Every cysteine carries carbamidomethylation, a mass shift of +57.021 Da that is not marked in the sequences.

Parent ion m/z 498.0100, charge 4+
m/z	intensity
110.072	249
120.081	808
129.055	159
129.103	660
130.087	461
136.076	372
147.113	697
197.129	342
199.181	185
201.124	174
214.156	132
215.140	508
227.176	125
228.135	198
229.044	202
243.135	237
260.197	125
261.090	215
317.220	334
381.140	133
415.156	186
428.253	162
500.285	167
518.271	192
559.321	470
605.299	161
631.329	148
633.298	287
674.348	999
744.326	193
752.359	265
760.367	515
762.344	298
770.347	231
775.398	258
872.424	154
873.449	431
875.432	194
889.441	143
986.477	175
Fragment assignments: b2²⁺ 129.103, y1-NH3 130.087, y1 147.113, internal IL-CO 199.181, internal EI-CO 215.140, internal IL 227.176, internal LN 228.135, internal EI 243.135, y2 260.197, internal EM 261.090, y3 317.220, internal DNQG 415.156, y4-NH3 428.253, b5 500.285, y5 559.321, b6 631.329, y6 674.348, b7 760.367, y7 775.398, b8 873.449, y8 889.441
Match: KKGGEMEILNNTDNQGIK 99%
Modified residues: none | Error: +5.6 ppm | Intensity explained: 60% | Cleavages seen: 12 of 17 | Protein's organism: Homo sapiens | Precursor neutral mass: 1988.011 Da

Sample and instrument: Sample source (organism): Homo sapiens. Sample conditions: strain: HEK293T; material: cells; method: Q Exactive, data-dependent MS/MS. The proteins had been digested by trypsin. For these spectra the fragmentation method was HCD.